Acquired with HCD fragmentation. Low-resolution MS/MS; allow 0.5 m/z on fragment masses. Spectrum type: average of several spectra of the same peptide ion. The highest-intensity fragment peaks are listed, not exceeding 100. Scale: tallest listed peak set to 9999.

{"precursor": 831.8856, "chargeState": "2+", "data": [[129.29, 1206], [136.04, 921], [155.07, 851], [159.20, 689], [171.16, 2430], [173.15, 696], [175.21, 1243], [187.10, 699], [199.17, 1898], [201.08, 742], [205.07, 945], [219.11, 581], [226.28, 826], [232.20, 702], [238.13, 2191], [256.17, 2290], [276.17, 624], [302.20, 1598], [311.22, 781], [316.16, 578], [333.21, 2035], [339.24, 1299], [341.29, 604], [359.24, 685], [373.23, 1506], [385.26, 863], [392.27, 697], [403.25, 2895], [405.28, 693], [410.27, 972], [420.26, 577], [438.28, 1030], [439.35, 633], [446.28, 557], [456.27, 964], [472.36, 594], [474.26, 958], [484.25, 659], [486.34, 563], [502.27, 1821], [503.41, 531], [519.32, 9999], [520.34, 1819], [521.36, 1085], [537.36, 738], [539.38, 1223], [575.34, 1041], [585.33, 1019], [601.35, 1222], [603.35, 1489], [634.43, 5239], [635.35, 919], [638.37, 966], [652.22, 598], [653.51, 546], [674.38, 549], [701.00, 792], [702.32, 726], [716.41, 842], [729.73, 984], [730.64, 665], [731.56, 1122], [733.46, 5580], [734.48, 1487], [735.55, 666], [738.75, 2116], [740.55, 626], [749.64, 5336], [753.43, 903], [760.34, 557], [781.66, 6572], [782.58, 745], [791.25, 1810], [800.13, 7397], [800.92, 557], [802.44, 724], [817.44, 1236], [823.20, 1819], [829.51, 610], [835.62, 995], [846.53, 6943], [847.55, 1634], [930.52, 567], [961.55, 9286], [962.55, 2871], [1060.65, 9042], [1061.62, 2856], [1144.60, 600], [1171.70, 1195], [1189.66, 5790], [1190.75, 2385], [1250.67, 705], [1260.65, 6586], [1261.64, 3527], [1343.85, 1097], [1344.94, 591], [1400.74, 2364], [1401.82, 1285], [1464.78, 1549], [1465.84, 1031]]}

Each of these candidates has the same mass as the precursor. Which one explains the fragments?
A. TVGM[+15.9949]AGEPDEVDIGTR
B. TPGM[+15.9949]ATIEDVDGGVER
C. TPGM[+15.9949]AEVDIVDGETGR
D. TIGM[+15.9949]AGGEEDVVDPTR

C
Compare the matched b and y ions: 8 for A, 13 for B, 22 for C and 7 for D.

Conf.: almost certain, 99%
Fragment matches:
* 171.16 = a2
* 175.21 = y1
* 199.17 = b2
* 232.20 = y2
* 238.13 = b3-H2O
* 256.17 = b3
* 316.16 = y3-NH3
* 333.21 = y3
* 385.26 = b4-H2O
* 403.25 = b4
* 446.28 = a5
* 456.27 = b5-H2O
* 472.36 = y9-H2O++
* 474.26 = b5
* 502.27 = y5-NH3
* 503.41 = y5-NH3 M+1
* 519.32 = y5
* 520.34 = y5 M+1
* 575.34 = a6
* 585.33 = b6-H2O
* 603.35 = b6
* 634.43 = y6
* 635.35 = y6 M+1
* 674.38 = a7
* 702.32 = b7
* 716.41 = y7-NH3
* 733.46 = y7
* 734.48 = y7 M+1
* 781.66 = y15++
* 817.44 = b8
* 823.20 = prec-H2O++
* 829.51 = y8-NH3
* 846.53 = y8
* 847.55 = y8 M+1
* 930.52 = b9
* 961.55 = y9
* 962.55 = y9 M+1
* 1060.65 = y10
* 1061.62 = y10 M+1
* 1144.60 = b11
* 1189.66 = y11
* 1190.75 = y11 M+1
* 1260.65 = y12
* 1261.64 = y12 M+1
* 1464.78 = y14
* 1465.84 = y14 M+1